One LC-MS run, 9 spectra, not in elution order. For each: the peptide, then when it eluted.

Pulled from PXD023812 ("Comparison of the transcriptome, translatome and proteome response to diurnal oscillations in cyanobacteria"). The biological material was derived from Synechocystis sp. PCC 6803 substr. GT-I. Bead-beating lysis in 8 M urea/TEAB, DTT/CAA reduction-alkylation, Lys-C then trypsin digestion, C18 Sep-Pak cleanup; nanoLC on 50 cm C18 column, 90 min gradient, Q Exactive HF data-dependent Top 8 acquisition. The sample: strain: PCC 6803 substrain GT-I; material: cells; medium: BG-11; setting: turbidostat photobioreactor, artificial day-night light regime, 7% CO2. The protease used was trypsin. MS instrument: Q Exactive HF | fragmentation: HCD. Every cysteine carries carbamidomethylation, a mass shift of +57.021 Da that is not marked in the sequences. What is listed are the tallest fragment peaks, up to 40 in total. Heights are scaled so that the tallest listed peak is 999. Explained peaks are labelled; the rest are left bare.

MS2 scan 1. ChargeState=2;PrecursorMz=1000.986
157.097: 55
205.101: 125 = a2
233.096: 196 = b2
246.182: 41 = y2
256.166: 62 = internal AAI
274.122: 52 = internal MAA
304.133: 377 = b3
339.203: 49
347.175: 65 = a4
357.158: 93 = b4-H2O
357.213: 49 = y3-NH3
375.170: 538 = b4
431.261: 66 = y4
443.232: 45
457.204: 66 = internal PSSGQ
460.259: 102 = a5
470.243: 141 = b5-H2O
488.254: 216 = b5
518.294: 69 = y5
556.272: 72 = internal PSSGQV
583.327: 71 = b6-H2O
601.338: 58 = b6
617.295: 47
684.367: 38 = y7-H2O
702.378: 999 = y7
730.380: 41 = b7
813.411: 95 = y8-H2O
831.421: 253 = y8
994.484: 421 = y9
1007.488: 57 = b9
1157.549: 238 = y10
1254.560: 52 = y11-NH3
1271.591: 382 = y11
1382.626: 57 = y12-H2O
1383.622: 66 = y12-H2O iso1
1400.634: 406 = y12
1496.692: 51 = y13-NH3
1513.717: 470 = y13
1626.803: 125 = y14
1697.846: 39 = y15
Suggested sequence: TMAAILENYYEPSSGQVK
Estimated probability: 99%
Alternatives: none
RT (min): 49.2

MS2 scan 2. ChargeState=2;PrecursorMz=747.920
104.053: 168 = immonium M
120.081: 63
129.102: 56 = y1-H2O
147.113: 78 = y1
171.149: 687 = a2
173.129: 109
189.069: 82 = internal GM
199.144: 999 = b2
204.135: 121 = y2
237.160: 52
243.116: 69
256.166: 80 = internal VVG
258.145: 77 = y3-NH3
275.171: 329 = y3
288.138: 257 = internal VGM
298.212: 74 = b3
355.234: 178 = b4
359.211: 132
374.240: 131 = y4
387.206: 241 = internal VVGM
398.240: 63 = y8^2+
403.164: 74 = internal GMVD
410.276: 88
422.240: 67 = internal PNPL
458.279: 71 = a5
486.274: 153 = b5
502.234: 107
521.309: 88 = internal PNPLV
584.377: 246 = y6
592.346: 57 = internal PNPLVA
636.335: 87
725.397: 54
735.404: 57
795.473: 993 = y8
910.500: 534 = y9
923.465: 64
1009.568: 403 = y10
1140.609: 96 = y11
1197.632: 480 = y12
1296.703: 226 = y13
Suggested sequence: VVVGMVDPNPLVAGK
Estimated probability: 99%
Alternatives: none
RT (min): 47.6

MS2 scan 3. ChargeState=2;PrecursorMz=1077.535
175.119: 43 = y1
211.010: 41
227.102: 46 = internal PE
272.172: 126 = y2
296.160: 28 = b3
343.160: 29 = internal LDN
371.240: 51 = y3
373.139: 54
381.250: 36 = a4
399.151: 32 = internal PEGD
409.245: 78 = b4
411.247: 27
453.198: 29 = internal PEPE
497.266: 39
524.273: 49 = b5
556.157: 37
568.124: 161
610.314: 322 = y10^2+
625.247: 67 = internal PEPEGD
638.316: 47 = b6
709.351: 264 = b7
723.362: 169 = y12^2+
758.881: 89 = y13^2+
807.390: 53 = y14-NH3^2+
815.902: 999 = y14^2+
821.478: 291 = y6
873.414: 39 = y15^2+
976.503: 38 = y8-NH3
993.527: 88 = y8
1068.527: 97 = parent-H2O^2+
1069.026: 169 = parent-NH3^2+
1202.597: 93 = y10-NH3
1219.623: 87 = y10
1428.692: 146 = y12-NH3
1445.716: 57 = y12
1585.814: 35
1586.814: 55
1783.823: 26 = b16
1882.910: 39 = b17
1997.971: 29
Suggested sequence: (-17.03)-QALLDNAPEPEGDFFRVPR
Estimated probability: 99%
Alternatives: none
RT (min): 59.0

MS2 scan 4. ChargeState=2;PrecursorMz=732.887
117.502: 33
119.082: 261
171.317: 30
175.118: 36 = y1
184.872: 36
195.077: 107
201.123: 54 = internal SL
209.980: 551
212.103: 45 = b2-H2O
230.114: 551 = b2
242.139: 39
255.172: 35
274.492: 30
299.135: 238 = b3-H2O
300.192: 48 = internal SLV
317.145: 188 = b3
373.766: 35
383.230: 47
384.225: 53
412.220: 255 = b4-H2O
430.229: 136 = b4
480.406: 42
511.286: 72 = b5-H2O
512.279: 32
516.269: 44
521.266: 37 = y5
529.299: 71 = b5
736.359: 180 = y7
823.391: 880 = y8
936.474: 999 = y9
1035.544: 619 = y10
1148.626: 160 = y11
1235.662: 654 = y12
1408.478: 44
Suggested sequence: TQSLVISSQSSTAR
Estimated probability: 99%
Alternatives: none
RT (min): 27.8

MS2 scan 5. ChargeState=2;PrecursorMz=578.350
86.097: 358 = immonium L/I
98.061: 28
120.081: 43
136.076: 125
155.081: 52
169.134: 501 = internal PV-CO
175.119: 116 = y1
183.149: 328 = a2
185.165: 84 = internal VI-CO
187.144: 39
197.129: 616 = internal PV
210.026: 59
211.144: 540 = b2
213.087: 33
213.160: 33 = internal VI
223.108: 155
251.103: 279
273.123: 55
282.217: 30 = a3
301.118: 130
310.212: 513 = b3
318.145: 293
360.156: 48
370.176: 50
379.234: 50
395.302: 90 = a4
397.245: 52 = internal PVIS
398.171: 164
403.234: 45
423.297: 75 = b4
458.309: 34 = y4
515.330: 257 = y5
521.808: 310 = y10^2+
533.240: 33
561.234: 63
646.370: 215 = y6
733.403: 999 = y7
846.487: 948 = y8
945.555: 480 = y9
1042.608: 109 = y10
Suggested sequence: LPVISMGGILR
Estimated probability: 99%
Alternatives: none
RT (min): 54.3

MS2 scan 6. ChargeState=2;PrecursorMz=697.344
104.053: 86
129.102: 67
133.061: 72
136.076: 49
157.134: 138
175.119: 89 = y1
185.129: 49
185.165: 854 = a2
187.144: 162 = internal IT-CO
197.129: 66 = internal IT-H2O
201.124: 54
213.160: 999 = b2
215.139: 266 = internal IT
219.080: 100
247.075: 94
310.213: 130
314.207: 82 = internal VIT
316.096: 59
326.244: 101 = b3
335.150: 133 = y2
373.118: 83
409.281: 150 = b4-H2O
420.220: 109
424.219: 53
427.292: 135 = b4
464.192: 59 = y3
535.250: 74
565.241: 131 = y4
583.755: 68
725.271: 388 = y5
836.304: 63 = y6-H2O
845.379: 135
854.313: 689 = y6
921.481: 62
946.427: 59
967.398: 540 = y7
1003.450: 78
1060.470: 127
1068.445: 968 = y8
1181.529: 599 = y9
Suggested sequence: LVITLECTECR
Estimated probability: 99%
Alternatives: none
RT (min): 41.4

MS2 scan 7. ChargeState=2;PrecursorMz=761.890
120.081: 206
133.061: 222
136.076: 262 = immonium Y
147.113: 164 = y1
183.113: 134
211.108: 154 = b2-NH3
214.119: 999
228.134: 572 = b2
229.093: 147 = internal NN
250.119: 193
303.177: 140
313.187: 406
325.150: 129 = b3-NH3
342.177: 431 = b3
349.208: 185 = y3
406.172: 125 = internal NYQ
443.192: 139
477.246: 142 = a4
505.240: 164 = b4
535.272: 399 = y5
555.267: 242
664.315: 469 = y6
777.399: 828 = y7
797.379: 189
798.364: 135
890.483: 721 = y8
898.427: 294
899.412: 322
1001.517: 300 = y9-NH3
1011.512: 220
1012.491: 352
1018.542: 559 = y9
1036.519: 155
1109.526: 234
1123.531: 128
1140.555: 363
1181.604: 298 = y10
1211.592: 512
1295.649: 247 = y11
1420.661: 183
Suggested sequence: LNNYQIIEGETTK
Estimated probability: 99%
Alternatives: none
RT (min): 35.3

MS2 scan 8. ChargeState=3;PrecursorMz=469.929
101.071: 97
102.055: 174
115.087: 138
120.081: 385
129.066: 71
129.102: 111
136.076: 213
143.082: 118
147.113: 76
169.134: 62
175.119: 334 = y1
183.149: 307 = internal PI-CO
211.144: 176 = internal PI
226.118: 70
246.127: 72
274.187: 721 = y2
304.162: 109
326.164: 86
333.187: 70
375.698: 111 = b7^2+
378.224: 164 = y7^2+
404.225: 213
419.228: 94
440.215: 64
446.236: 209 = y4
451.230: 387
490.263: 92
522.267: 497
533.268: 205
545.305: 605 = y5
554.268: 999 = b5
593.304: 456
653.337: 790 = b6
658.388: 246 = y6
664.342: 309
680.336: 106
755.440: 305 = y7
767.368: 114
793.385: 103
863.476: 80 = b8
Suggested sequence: NRAPDVPIVGDVR
Estimated probability: 99%
Alternatives: none
RT (min): 34.4

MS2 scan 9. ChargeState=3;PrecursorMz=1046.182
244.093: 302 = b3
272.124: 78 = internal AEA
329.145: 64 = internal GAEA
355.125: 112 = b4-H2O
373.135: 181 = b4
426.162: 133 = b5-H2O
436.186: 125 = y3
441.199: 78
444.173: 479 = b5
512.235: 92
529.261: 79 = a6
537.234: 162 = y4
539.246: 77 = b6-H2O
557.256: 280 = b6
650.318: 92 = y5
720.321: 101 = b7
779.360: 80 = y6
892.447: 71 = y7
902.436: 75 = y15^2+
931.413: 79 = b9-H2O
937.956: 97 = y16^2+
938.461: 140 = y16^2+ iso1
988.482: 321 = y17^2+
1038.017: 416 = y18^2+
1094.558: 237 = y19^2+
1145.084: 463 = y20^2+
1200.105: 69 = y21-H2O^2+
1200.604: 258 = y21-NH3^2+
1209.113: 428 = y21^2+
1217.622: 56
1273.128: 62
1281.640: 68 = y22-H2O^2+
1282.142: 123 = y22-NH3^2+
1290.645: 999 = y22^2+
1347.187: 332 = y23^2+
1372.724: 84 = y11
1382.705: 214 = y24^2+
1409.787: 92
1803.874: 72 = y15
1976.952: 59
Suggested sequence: DGAEALYQTIVTAMQGDRPQVLELTCEK
Estimated probability: 99%
Alternatives: none
RT (min): 69.6